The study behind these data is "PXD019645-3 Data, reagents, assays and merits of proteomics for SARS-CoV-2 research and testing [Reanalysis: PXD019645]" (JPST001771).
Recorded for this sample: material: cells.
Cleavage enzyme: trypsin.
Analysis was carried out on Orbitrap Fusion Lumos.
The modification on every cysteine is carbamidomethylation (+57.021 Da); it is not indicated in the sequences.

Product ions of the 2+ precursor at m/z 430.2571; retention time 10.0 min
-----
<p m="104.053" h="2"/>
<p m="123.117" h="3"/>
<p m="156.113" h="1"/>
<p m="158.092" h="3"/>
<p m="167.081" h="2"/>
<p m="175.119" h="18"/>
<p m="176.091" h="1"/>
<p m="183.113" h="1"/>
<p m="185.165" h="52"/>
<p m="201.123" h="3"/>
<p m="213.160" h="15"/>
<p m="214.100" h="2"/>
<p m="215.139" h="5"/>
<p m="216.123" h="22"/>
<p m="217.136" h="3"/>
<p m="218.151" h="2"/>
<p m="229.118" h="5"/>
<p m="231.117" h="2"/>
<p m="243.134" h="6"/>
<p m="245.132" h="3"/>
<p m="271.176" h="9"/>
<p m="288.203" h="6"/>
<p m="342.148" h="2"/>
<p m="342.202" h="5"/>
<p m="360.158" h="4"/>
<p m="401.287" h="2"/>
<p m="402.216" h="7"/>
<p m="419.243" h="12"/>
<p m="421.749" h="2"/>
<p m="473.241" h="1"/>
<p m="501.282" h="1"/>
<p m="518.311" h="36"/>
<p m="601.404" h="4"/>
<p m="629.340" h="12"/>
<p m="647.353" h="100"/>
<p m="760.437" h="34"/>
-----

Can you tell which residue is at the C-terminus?
Arginine, i.e. R.

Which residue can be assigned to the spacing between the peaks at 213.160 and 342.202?
With a residue mass of 129.043, glutamate (E) matches the gap of 129.042.

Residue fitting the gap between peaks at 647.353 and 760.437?
Gap 113.084: leucine or isoleucine (L/I), residue mass 113.084.

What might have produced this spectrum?
VLEVMLR, probability 0.99

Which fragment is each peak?
* 104.053 = immonium M
* 158.092 = y1-NH3
* 175.119 = y1
* 185.165 = a2
* 201.123 = EV-CO internal
* 213.160 = b2
* 215.139 = LE-CO internal
* 217.136 = ML-CO internal
* 229.118 = EV internal
* 231.117 = VM internal
* 243.134 = LE internal
* 245.132 = ML internal
* 271.176 = y2-NH3
* 288.203 = y2
* 342.148 = EVM-H2O internal
* 342.202 = b3
* 360.158 = EVM internal
* 402.216 = y3-NH3
* 419.243 = y3
* 473.241 = LEVM internal
* 501.282 = y4-NH3
* 518.311 = y4
* 629.340 = y5-H2O
* 647.353 = y5
* 760.437 = y6